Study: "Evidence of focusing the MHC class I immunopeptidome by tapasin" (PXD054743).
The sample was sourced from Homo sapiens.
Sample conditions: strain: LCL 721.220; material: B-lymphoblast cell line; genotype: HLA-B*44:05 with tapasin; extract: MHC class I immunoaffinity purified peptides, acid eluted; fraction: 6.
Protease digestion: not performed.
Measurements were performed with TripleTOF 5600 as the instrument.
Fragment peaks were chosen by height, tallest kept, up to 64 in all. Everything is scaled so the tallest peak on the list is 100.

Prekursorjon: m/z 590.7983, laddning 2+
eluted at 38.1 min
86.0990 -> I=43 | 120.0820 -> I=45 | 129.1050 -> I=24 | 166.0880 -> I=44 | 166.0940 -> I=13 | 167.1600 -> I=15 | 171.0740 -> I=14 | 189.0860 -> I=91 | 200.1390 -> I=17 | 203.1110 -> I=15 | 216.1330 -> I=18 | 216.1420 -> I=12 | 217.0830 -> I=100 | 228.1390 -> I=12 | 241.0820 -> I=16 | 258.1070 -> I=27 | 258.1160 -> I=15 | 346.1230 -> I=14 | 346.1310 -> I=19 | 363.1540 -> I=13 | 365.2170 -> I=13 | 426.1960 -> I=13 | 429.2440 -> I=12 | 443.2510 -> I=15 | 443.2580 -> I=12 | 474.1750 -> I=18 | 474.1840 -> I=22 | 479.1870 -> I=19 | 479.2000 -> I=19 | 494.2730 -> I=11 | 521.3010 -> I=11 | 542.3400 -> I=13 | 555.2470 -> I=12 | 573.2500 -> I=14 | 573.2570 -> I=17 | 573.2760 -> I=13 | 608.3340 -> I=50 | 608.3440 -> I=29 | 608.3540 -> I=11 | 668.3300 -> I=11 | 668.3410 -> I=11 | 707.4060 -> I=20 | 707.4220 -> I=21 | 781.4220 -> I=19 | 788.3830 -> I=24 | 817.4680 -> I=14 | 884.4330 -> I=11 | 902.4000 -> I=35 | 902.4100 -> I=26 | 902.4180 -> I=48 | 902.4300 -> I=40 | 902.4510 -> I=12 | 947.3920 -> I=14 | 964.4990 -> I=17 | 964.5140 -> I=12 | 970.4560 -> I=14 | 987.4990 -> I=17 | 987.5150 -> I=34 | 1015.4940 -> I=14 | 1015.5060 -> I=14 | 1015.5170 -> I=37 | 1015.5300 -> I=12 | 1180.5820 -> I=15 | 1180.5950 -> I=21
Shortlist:
1. SEEQVSKNLF - confident, 99%
Chemical formula: C51H81N13O19; Theoretical neutral mass: 1179.5772 Da; Error: +4.1 ppm; Bonds covered: 8 of 9; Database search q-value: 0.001; Taxon: Homo sapiens; Observed mass: 1179.582 Da; Stretches of unproven order: S1-E2
Assigned peaks: immonium L/I = 86.0990, immonium F = 120.0820, y1 = 166.0880, a2 = 189.0860, b2 = 217.0830, b3 = 346.1230, VSKN internal = 429.2440, b4 = 474.1840, y4 = 521.3010, b5-H2O = 555.2470, b5 = 573.2500, y5 = 608.3440, y6 = 707.4060, b7 = 788.3830, y7-H2O = 817.4680, b8 = 902.4180, y8 = 964.5140, a9 = 987.5150, b9 = 1015.5060, precursor = 1180.5820